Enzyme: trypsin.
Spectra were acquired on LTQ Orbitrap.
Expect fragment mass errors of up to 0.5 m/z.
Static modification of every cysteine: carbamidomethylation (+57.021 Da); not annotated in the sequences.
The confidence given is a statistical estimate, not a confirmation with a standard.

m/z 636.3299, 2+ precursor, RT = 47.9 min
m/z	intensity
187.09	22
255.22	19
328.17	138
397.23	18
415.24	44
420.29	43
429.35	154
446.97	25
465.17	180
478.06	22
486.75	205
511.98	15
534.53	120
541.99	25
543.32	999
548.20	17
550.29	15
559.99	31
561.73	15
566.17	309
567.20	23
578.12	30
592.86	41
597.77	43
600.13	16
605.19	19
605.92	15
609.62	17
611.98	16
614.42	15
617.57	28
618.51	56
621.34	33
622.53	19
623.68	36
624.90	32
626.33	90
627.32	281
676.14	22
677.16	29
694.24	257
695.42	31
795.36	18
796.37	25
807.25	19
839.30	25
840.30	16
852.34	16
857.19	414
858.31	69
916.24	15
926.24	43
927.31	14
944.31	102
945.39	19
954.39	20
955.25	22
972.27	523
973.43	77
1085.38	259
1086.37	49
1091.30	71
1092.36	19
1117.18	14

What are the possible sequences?
1) SVIDYQTHFR(+6) (confidence 99%)

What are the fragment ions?
187.09 = b2, 328.17 = y2, 415.24 = b4, 429.35 = y6++, 465.17 = y3, 486.75 = y7++, 543.32 = y8++, 566.17 = y4, 567.20 = y4 iso1, 578.12 = b5, 592.86 = y9++, 627.32 = parent-H2O++, 676.14 = y5-H2O, 677.16 = y5-NH3, 694.24 = y5, 695.42 = y5 iso1, 839.30 = y6-H2O, 857.19 = y6, 858.31 = y6 iso1, 926.24 = b8-H2O, 944.31 = b8, 945.39 = b8 iso1, 954.39 = y7-H2O, 955.25 = y7-NH3, 972.27 = y7, 973.43 = y7 iso1, 1085.38 = y8, 1086.37 = y8 iso1, 1091.30 = b9, 1092.36 = b9 iso1

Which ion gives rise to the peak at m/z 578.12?
m/z 578.12 is assigned as b5, that is, the first 5 residues (SVIDY), charge 1+.

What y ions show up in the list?
y2, y3, y4, y5, y6, y7, y8 and y9.